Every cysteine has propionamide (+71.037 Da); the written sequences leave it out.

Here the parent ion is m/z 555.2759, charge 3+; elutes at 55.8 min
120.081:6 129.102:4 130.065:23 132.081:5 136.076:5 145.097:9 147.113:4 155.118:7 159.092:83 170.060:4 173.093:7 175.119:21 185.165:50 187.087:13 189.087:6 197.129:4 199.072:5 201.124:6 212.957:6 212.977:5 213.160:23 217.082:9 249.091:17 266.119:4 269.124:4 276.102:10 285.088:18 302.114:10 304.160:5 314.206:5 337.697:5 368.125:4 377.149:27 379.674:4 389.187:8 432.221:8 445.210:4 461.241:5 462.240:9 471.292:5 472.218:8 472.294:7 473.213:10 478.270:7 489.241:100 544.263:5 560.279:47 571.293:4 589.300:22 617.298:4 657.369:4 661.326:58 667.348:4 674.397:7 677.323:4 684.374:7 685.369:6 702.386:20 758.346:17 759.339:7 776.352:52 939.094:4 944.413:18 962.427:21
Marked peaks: y4 489.241; imm W 159.092; y6 661.326; y7 776.352; a2 185.165; y5 560.279; int(TM(+15.99)Q) 377.149; b2 213.160; b5 589.300; y8 962.427; y1 175.119; b6 702.386; y8-H2O 944.413; y7-H2O 758.346; int(TM(+15.99)) 249.091; int(WD) 302.114; int(M(+15.99)Q) 276.102; int(DT) 217.082; int(TA-CO) 145.097; int(M(+15.99)QI) 389.187; y4-NH3 472.218; y3 432.221; int(TA) 173.093; b6-H2O 684.374; int(VT) 201.124; int(DT-CO) 189.087; int(DT-H2O) 199.072; b4 461.241; y2 304.160; b3 314.206; b5-H2O 571.293; y7-H2O++ 379.674
Peptide: LVTM(+15.99)QIWDTAGQER
Confidence: high
Mods: oxidation on M4
Calculated monoisotopic mass: 1662.8036 Da
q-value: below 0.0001
Source protein: Ras-related protein Rab-7a (RAB7A, Q3T0F5)
Residues: 56-69
Observed mass: 1662.806 Da
Order not shown by the fragments: L1-V2

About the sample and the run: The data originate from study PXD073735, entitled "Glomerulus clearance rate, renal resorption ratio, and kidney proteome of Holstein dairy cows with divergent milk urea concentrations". In terms of species, the sample is from Bos taurus. Conditions of this sample: strain: German Holstein; material: kidney cortex and medulla; medium: total mixed ration, 15% crude protein. Cleaved with trypsin. Which instrument? Q Exactive HF.